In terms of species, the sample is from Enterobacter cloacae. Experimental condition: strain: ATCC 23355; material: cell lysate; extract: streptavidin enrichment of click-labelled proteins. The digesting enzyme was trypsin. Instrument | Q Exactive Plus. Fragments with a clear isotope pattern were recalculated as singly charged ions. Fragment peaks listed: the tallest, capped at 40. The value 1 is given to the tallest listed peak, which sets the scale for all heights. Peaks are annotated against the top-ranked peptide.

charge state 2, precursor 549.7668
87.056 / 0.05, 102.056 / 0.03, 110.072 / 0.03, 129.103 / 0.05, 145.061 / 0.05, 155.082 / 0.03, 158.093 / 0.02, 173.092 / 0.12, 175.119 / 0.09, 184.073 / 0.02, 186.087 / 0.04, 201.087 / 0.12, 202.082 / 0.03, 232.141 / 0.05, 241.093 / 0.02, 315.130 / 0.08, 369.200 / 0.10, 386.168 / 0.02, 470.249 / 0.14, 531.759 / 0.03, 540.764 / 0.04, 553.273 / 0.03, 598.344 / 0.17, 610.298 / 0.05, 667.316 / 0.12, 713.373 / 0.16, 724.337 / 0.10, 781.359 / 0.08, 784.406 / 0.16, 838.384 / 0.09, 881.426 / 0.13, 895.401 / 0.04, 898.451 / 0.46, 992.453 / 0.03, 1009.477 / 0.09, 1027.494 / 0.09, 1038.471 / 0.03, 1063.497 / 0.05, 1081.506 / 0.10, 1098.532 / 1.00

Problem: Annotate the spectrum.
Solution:
immonium N: 87.056
immonium E: 102.056
immonium H: 110.072
y1-NH3: 158.093
a2: 173.092
y1: 175.119
int NA: 186.087
b2: 201.087
y2: 232.141
b3: 315.130
y3: 369.200
b4: 386.168
y4: 470.249
precursor-H2O++: 540.764
y5: 598.344
y6: 713.373
y7: 784.406
y8-NH3: 881.426
y8: 898.451
y9-H2O: 1009.477
y9: 1027.494
precursor: 1098.532

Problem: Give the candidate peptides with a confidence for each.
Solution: AENADKTHGR
Estimated confidence: very strong, 99%

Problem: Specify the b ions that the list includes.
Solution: b2, b3 and b4.

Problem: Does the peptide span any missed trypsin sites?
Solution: Missed sites: 1, after K6.